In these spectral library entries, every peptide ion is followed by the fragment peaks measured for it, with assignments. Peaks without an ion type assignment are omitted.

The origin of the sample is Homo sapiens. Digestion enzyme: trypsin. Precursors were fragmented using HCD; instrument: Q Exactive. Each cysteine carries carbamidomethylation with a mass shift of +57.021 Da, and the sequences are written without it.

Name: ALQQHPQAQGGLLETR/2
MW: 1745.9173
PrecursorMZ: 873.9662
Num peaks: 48
101.071 6 immonium Q
110.071 7 immonium H
157.133 3 a2
175.119 3 y1
185.128 4 b2
235.119 2 int HP
238.129 2 int QH-28
242.149 2 int LQ
257.124 8 int QQ
266.125 2 int QH
276.166 12 y2
313.187 9 b3
370.208 1 int LQQ
394.182 2 int QQH
441.245 6 b4
518.292 2 y4
550.308 25 a5
560.292 2 b5-18
561.275 2 b5-17
578.303 24 b5
585.316 5 y11^2
644.839 6 y12-18^2
653.845 7 y12^2
688.398 2 y6
708.869 2 y13-18^2
709.366 4 y13-17^2
717.873 2 y13^2
745.418 7 y7
772.897 3 y14-18^2
773.393 5 y14-17^2
781.903 2 y14^2
803.414 3 b7
838.444 2 y15^2
856.444 2 b8-18
864.958 1 precursor-18^2
865.451 8 precursor-17^2
944.513 8 y9
1002.508 3 b9
1072.572 5 y10
1152.601 3 y11-17
1169.623 100 y11
1229.635 2 b12
1306.683 14 y12
1342.717 2 b13
1417.712 2 y13-17
1434.743 3 y13
1471.767 2 b14
1472.760 3 b14 13C
Certainty: 99%

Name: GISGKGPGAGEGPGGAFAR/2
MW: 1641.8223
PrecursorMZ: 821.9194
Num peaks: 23
143.117 5 a2
171.112 5 b2
175.118 13 y1
186.123 18 int GK
258.143 6 b3
273.155 24 int SGK
393.223 4 y3
443.259 6 b5
482.269 5 b6-18
500.280 16 b6
664.832 6 y15^2
675.354 5 y7
693.345 11 y16^2
725.391 3 b9
732.375 21 y8
736.862 23 y17^2
812.914 14 precursor-18^2
911.446 5 b11
918.443 27 y10
989.475 5 y11
1046.492 4 y12
1143.550 46 y13
1200.573 100 y14
Certainty: 99%

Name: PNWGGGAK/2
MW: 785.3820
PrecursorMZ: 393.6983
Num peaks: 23
129.102 32 y1-18
130.086 20 y1-17
147.113 26 y1
159.091 12 immonium W
184.108 21 a2
195.076 5 b2-17
212.103 63 b2
218.150 10 y2
243.109 8 int GGGA
275.171 14 y3
279.637 4 y6-17^2
301.129 8 int WGG
332.193 27 y4
358.151 6 int NWG
381.155 4 b3-17
385.184 12 precursor-17^2
389.214 76 y5
398.181 4 b3
552.220 6 b6-17
558.267 4 y6-17
575.292 85 y6
672.308 41 y7-17
689.335 100 y7
Certainty: 99%

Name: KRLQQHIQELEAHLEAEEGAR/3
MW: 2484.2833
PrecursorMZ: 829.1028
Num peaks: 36
110.071 24 immonium H
175.119 18 y1
303.177 17 y3
396.235 14 b6^2
432.219 17 y4
452.778 21 b7^2
506.245 46 y9^2
516.806 27 b8^2
541.764 24 y10^2
561.262 12 y5
581.327 43 b9^2
632.297 34 y6
637.869 32 b10^2
662.827 11 y12^2
702.390 48 b11^2
737.909 44 b12^2
761.340 75 y7
782.865 11 y14-17^2
791.375 13 y14^2
791.463 17 b6
806.438 57 b13^2
823.097 22 precursor-18^3
823.427 71 precursor-17^3
862.980 32 b14^2
874.426 100 y8
904.548 18 b7
927.500 23 b15^2
1011.484 60 y9
1082.518 47 y10
1161.646 13 b9
1211.562 34 y11
1324.652 20 y12
1403.776 26 b11
1453.690 14 y13
1474.812 29 b12
1581.751 14 y14
Certainty: 99%

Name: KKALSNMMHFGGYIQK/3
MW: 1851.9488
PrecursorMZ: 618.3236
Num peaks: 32
101.071 13 immonium Q
101.108 7 a1
104.053 9 immonium M
110.071 35 immonium H
120.081 11 immonium F
129.102 100 b2^2
130.086 19 y1-17
136.075 22 immonium Y
147.113 24 y1
240.170 3 b2-17
257.160 16 y2-18
257.197 8 b2
258.145 31 y2-17
275.171 15 y2
388.254 6 y3
391.198 3 int GGYI
475.247 8 y8^2
521.270 8 b9^2
651.824 11 b12^2
665.360 20 y6
706.825 8 y12^2
724.842 3 b13-17^2
733.356 20 b13^2
763.366 7 y13^2
789.890 7 b14^2
798.884 15 y14^2
812.428 28 y7
854.422 3 y15-17^2
862.933 7 y15^2
863.437 8 y15^2 13C
949.486 20 y8
1080.528 7 y9
Certainty: 99%

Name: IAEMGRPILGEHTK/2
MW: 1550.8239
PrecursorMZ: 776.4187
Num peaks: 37
110.071 44 immonium H
129.102 18 y1-18
130.086 8 y1-17
147.112 16 y1
157.133 8 a2
185.128 12 b2
230.149 5 y2-18
239.113 9 int HT
248.160 25 y2
314.170 11 b3
367.208 9 y3-18
385.219 18 y3
571.280 9 y5
619.834 10 y11^2
630.333 2 a6
643.840 5 b12-18^2
652.841 34 b12^2
658.332 14 b6
675.350 7 y12-18^2
684.360 13 y6
694.359 9 b13-18^2
703.364 36 b13^2
719.876 11 y13^2
767.413 100 precursor-18^2
840.477 4 a8
868.472 10 b8
876.496 5 y8-18
894.502 17 y8
953.561 3 a9
981.556 17 b9
1038.579 7 b10
1107.628 7 y10
1139.623 12 a11
1167.616 89 b11
1276.686 5 a12
1304.673 27 b12
1367.712 6 y12
Certainty: 99%